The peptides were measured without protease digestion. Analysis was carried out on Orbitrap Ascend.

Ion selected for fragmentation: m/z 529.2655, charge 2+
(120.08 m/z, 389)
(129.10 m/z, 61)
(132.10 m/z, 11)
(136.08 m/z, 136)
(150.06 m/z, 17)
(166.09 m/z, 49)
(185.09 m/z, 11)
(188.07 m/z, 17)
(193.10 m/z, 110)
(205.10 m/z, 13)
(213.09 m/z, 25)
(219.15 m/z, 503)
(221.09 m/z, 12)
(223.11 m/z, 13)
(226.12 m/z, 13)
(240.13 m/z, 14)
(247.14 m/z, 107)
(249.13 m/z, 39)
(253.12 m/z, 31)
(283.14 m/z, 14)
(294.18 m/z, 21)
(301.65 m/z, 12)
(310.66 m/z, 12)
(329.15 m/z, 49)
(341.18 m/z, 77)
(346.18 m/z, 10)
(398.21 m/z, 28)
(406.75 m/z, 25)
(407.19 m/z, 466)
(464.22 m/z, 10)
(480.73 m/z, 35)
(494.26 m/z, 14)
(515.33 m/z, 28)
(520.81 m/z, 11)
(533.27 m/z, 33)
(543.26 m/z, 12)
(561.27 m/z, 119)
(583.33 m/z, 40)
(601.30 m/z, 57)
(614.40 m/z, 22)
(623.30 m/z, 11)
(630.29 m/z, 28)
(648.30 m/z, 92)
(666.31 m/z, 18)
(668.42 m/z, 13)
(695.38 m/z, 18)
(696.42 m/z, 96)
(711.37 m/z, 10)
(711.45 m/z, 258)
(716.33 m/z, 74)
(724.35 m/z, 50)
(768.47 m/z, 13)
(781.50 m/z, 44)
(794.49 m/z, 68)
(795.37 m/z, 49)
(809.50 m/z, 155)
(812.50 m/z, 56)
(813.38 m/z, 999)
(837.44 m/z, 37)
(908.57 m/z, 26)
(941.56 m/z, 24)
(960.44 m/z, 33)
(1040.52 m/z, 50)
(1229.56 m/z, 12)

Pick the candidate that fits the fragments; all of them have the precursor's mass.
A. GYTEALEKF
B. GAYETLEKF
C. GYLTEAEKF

Choice C (GYLTEAEKF). Totals of matched b and y ions: 4 for A, 2 for B and 7 for C.

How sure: firm, 99%
Fragment ions: immonium F = 120.08 | immonium Y = 136.08 | a2 = 193.10 | y6 = 724.35 | y1 = 166.09 | y7 = 837.44 | y2 = 294.18 | y4 = 494.26 | b2 = 221.09 | y5 = 623.30